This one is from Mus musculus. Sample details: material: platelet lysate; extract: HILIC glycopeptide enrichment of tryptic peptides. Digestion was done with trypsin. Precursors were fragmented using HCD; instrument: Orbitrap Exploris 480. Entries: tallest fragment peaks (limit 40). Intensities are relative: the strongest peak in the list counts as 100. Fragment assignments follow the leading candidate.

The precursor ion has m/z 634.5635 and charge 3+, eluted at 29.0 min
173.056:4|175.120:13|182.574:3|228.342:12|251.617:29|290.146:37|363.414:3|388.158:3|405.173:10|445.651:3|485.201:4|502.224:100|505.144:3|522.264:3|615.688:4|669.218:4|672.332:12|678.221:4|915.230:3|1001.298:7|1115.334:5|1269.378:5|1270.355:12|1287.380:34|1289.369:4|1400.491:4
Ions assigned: y1 (175.120), y2 (290.146), y3 (405.173), y4 (502.224), y4(2+) (251.617), y6 (672.332), b2 (173.056), b9 (1001.298), b10 (1115.334), b11(2+) (615.688), b12 (1287.380), y4-NH3 (485.201), b12-H2O (1269.378), b12-NH3 (1270.355)
Suggested sequence: GDAC[Carbamidomethyl]DHDDDNDGIPDDR
Probability: 99%
PTMs: carbamidomethylation on C4
Formula: C71H104N24O36S
Monoisotopic mass: 1900.6766 Da
Precursor error: -4.2 ppm
Explained intensity: 85%
Bonds covered: 9 of 16
Source protein: Thrombospondin-1 (Thbs1, P35441)
Residues: 891-907
Taxon: Mus musculus
Measured neutral mass: 1900.669 Da
Residues the ladder does not order: G1-D2, A3-D9